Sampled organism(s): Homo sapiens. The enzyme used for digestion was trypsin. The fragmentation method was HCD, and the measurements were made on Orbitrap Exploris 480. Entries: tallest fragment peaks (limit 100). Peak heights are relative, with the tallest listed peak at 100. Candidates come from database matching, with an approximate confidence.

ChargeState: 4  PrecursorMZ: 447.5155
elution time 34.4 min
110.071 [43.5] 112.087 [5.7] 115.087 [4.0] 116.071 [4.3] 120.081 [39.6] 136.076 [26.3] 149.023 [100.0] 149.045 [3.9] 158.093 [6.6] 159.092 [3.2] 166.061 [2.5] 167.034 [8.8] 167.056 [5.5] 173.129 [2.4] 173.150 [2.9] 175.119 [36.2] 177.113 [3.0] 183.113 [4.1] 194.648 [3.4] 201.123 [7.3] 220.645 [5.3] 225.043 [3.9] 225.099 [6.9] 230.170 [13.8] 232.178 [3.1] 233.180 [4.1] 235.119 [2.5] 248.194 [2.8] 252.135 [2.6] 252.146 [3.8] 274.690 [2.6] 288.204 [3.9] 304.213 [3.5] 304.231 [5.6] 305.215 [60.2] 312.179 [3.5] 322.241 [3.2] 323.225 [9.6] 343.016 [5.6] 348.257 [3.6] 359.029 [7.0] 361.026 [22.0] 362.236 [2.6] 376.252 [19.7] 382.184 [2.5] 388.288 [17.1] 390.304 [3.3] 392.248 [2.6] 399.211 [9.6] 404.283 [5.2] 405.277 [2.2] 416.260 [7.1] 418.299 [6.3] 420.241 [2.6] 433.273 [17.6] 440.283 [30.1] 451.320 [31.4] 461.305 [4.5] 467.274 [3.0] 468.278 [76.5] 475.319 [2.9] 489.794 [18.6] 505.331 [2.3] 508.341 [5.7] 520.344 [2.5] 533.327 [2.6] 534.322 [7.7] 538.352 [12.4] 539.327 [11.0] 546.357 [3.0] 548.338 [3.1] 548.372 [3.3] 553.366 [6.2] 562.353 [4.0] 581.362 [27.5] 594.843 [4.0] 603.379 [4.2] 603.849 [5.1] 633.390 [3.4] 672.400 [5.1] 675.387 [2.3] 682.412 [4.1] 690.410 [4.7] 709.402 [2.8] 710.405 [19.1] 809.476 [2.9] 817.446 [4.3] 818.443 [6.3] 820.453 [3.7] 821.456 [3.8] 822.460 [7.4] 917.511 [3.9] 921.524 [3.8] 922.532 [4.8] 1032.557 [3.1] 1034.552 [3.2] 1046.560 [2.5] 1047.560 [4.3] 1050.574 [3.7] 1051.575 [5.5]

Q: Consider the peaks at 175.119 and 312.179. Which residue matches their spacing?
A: That is a gap of 137.060, so it matches histidine (H) (residue mass 137.059).

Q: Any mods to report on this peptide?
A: The answer is yes: a TMTpro tag on the N-terminus and a TMTpro tag on K6.

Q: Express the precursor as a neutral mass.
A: 1786.033 Da; that is (m/z − 1.00728) times 4.

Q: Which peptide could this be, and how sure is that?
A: (tmtpro)-YIEVFK(tmtpro)SHR, 99%

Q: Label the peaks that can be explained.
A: H immonium = 110.07, R-NH3 immonium = 112.09, F immonium = 120.08, Y immonium = 136.08, y1-NH3 = 158.09, y1 = 175.12, whole tag = 305.22, y2 = 312.18, y3-NH3 = 382.18, y3 = 399.21, y4²⁺ = 416.26, a1 = 440.28, b1 = 468.28, y5²⁺ = 489.79, y6²⁺ = 539.33, a2 = 553.37, b2 = 581.36, y7-H2O²⁺ = 594.84, y7²⁺ = 603.85, a3 = 682.41, b3 = 710.41, b4 = 809.48

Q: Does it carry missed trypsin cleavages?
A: The chain stayed uncut after K6, which makes 1.

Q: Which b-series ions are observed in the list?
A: b1, b2, b3 and b4.